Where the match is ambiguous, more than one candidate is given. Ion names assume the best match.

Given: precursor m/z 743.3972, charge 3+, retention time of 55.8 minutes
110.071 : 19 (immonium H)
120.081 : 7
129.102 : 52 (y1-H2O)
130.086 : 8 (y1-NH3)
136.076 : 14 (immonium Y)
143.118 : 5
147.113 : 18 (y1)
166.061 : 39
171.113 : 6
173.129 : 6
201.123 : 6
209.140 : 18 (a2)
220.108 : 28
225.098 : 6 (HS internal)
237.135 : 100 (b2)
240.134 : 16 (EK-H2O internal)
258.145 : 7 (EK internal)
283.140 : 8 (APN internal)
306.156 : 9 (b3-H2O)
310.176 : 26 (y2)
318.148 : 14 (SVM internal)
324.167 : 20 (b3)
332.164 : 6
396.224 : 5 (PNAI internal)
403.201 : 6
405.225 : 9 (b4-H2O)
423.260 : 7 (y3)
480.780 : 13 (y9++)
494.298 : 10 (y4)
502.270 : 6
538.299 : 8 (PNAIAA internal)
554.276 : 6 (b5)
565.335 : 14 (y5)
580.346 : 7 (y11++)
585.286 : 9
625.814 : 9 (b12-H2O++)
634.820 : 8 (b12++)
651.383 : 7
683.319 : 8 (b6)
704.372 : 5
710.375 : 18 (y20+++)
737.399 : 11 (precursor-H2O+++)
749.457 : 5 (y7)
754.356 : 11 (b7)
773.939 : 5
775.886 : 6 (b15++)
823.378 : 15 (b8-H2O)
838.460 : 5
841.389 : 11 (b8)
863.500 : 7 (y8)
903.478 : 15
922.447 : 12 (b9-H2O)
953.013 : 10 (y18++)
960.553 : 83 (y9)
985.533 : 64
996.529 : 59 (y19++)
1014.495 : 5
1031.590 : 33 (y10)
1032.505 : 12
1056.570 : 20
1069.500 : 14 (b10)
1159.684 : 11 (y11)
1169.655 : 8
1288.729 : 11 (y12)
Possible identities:
1. VHSVMEASVEKAPNAIAALYK: high
PTMs: none
Formula: C99H162N26O30S
Monoisotopic mass: 2227.1671 Da
Error: +1.2 ppm
Explained intensity: 74%
Cleavages seen: 19 of 20
Source protein: Pyruvate-ferredoxin/flavodoxin oxidoreductase (por, A0AA86AQI5)
Residues: 898-918
Neutral mass: 2227.170 Da
Order taken from the database: V4-M5

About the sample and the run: Species in the dataset: Sulfurospirillum multivorans and Sulfurospirillum cavolei NBRC 109482. Experimental condition: material: cells; extract: crude extract, short SDS gel cleanup. Proteolytic enzyme: trypsin. For these measurements the instrument was Orbitrap Fusion and fragmentation was done by HCD.